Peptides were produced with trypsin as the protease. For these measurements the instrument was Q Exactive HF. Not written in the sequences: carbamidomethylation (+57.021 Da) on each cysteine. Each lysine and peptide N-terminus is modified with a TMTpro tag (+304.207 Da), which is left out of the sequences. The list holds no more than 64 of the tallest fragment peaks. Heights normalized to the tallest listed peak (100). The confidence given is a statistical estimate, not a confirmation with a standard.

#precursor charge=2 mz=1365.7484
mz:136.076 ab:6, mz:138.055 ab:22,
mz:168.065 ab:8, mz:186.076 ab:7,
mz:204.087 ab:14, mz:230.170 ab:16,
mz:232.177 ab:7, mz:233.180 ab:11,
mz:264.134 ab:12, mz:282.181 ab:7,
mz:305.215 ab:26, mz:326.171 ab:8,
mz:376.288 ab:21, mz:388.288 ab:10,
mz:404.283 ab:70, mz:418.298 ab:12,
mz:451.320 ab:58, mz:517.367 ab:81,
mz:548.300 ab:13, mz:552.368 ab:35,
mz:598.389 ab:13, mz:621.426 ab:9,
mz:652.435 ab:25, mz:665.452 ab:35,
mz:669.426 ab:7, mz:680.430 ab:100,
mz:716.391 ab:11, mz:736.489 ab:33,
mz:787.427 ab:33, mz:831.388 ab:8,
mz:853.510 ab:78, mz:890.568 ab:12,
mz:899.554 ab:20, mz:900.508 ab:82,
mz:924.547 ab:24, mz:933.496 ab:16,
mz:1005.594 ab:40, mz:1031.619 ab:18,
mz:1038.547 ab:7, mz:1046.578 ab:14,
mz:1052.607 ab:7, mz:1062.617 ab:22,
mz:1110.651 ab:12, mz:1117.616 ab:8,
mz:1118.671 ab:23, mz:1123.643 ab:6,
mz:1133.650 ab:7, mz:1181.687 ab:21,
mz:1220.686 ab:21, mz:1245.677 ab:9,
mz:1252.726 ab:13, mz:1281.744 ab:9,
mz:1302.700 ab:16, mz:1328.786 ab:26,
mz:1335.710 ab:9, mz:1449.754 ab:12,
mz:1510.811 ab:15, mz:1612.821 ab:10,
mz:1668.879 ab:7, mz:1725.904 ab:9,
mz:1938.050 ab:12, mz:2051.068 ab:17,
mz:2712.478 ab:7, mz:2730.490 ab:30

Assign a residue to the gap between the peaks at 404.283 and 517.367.
gap=113.084; residue=leucine or isoleucine (L/I); residue mass=113.084

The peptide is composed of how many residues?
Residues: 18.

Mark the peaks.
[(136.076, "Imm-Y"), (305.215, "whole tag"), (326.171, "PLD internal"), (376.288, "a1"), (404.283, "b1"), (451.320, "y1"), (517.367, "b2"), (552.368, "y2"), (652.435, "a3"), (665.452, "y3"), (680.430, "b3"), (736.489, "y4"), (890.568, "b5"), (899.554, "y5"), (1005.594, "b6"), (1062.617, "y6"), (1118.671, "b7"), (1133.650, "y7"), (1220.686, "y8"), (1281.744, "b8"), (1335.710, "y9"), (1449.754, "y10"), (1510.811, "b10"), (1612.821, "y11"), (1668.879, "b12"), (1725.904, "y12"), (2051.068, "y15"), (2730.490, "precursor")]

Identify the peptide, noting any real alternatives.
1. VLYPLDLYNDSAYYALTK, probability 0.99

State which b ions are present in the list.
b1, b2, b3, b5, b6, b7, b8, b10 and b12.